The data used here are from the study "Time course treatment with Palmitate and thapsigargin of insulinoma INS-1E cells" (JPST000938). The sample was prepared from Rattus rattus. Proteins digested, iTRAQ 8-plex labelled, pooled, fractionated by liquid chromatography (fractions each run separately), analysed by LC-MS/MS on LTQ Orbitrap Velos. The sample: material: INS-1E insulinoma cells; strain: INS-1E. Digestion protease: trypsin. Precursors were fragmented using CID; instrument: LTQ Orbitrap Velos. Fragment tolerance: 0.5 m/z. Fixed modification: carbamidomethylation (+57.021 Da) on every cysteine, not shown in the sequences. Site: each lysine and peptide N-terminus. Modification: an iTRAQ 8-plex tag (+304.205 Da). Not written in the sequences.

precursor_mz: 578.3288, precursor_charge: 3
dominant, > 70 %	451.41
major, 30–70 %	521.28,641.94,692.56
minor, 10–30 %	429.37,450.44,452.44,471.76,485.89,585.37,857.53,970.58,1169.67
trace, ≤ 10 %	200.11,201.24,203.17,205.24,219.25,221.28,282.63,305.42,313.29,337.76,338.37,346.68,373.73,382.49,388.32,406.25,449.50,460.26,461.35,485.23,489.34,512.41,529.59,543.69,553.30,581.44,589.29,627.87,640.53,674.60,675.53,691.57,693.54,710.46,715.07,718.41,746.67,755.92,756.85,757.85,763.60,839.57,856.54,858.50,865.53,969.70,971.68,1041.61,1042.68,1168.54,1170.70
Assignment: FEEM(ox)IAQIK - 99%
PTMs: oxidation on M4 | Theoretical neutral mass: 1731.9691 Da | Precursor mass error: -2.6 ppm | Bonds covered: 7 of 8 | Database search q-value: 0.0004 | Protein: T-complex protein 1 subunit epsilon (Cct5, Q68FQ0) | Location: 285-293 | Neutral mass: 1731.965 Da | Order not shown by the fragments: F1-E2
Fragment matches:
b4 2+ 429.37
y1 451.41
b5 2+ 485.89
b6 2+ 521.28
b2 581.44
b7 2+ 585.37
y3-NH3 675.53
y3 692.56
y3 isotope 693.54
b3 710.46
y4 763.60
b4 857.53
b4 isotope 858.50
b5 970.58
b5 isotope 971.68
b6 1041.61
b6 isotope 1042.68
b7 1169.67
b7 isotope 1170.70